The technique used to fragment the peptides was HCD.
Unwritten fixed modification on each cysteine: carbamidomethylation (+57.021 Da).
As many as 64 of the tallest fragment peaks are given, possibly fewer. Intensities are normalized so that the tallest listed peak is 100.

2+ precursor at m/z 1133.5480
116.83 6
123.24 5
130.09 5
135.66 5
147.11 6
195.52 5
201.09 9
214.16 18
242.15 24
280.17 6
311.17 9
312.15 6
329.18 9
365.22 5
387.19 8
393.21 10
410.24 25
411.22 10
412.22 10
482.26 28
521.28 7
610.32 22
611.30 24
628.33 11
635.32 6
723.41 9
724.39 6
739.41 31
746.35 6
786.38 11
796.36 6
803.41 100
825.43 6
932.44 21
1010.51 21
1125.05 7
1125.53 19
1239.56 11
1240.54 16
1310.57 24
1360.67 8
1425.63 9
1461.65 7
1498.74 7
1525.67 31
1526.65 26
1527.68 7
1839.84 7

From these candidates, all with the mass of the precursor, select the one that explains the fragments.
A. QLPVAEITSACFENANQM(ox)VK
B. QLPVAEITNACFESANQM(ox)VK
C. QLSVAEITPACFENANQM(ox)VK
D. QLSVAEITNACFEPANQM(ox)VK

D, which is QLSVAEITNACFEPANQM(ox)VK.

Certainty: 0.99
Fragment matches: y1-NH3 at 130.09, y1 at 147.11, int AE at 201.09, a2 at 214.16, b2 at 242.15, b3-H2O at 311.17, b3-NH3 at 312.15, b3 at 329.18, int SVAE at 387.19, y3 at 393.21, b4-H2O at 410.24, b4-NH3 at 411.22, b5-NH3 at 482.26, y4 at 521.28, b6-H2O at 610.32, b6-NH3 at 611.30, b6 at 628.33, y5 at 635.32, b7-H2O at 723.41, b7-NH3 at 724.39, y7-CH4SO at 739.41, y7-NH3 at 786.38, y7 at 803.41, b8-NH3 at 825.43, y8 at 932.44, b10-NH3 at 1010.51, parent-NH3++ at 1125.05, y10 at 1239.56, y11 at 1310.57, y13 at 1525.67